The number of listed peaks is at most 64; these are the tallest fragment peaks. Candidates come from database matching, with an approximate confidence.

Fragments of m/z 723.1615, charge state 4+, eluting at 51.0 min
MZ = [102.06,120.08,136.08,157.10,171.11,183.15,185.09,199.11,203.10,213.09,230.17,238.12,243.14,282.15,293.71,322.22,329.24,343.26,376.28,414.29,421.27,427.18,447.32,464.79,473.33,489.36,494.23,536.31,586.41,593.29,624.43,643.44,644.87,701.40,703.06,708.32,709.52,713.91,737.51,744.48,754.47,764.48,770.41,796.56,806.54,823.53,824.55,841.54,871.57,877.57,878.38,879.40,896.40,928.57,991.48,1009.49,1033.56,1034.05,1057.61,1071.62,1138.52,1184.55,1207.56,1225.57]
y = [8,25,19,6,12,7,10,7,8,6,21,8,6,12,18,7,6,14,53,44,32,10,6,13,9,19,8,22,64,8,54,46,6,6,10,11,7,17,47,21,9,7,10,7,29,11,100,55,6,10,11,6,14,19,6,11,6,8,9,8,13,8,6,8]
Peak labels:
imm. E 102.06
int. SP-28 157.10
int. PT-28 171.11
int. SP 185.09
int. PT 199.11
int. PD 213.09
intact tag 230.17
int. LE 243.14
int. SPP 282.15
y3(2+) 293.71
y4(2+) 322.22
b1 343.26
y1 376.28
b2 414.29
y6(2+) 421.27
int. PDVD 427.18
y7(2+) 464.79
y2 489.36
int. PPSPD 494.23
y3 586.41
int. PPSPDV 593.29
b4 624.43
y4 643.44
a5 709.52
b5 737.51
y5 744.48
b6-18 806.54
y6-18 823.53
b6 824.55
y6 841.54
y7 928.57
y18(2+) 1033.56
y18(2+)+i 1034.05
y8 1057.61
Ranked matches:
1. [TMT6plex]-LAPLLSPPSPDVDSTLESPTGPLK[TMT6plex], 99%
Elemental formula: C125[13C]8H219N27[15N]2O41; Precursor error: +0.6 ppm; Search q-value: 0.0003; Protein match: Inner nuclear membrane protein Man1 (Lemd3, A0A8I6GK62); Protein positions: 368-391; Organism: Rattus norvegicus

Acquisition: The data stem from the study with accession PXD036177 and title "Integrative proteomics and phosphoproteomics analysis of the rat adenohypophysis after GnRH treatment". The sample was prepared from Rattus norvegicus. Digested with trypsin. Acquisition: HCD on Q Exactive HF.